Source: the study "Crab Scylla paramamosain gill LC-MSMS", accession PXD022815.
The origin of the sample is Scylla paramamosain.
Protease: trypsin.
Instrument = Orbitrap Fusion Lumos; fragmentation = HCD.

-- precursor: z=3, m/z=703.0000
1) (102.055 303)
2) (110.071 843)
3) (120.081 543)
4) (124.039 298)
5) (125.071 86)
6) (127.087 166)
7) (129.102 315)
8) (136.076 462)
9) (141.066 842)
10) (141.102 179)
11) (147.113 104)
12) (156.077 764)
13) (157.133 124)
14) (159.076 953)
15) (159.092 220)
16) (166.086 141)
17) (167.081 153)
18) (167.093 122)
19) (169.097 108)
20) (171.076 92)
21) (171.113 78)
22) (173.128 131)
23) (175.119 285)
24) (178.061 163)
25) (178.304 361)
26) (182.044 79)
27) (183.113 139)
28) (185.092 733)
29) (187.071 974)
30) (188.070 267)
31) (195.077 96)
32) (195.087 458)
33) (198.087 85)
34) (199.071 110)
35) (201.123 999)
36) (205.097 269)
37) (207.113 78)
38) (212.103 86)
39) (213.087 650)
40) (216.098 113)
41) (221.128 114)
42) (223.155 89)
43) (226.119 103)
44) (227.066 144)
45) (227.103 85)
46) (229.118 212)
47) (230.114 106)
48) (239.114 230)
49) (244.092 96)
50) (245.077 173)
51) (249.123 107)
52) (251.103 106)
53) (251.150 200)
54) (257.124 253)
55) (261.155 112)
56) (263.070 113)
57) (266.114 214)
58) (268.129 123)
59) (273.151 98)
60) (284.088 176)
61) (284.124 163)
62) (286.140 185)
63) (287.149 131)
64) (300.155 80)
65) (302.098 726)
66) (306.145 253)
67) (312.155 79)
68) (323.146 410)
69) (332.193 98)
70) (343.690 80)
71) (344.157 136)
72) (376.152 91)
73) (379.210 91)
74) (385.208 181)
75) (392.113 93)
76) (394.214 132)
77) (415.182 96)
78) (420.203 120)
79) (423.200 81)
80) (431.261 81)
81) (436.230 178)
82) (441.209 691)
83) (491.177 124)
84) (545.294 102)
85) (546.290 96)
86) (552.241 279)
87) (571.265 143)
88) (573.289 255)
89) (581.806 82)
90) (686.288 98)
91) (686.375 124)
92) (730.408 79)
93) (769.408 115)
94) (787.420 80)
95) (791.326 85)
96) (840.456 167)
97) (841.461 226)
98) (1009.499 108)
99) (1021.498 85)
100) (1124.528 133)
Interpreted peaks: y1+ at 156.08; y2+ at 257.12; y3+ at 344.16; y4+ at 441.21; b2+ at 195.09; b3+ at 323.15; b4+ at 436.23; b5+ at 573.29; b5++ at 287.15; b6+ at 686.38; b6++ at 343.69; b7+ at 787.42; b7++ at 394.21; b10++ at 581.81; y2-H2O+ at 239.11; y4-H2O+ at 423.20; y4-H2O++ at 212.10; y5-H2O+ at 552.24; b7-H2O+ at 769.41; b7-H2O++ at 385.21; a2+ at 167.09; a5+ at 545.29; internal-PST-H2O at 268.13; internal-PST at 286.14; internal-LDM(ox) at 376.15; internal-HQI at 379.21; internal-DM(ox)E at 392.11; internal-EPST at 415.18; internal-DM(ox)EV at 491.18; imm E at 102.06; imm H at 110.07; imm F at 120.08
Proposed peptide: GHQIHLTFLDM(ox)EVEPSTH 99%
Formula: C92H139N25O30S
Calculated monoisotopic mass: 2105.9840 Da
Precursor mass error: -2.8 ppm
Explained intensity: 33%
Backbone bonds with an ion: 11 of 17
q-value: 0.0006
Protein match: Cubilin (O3P69_001286, A0AAW0URK2)
Protein's organism: Scylla paramamosain
Precursor neutral mass: 2105.978 Da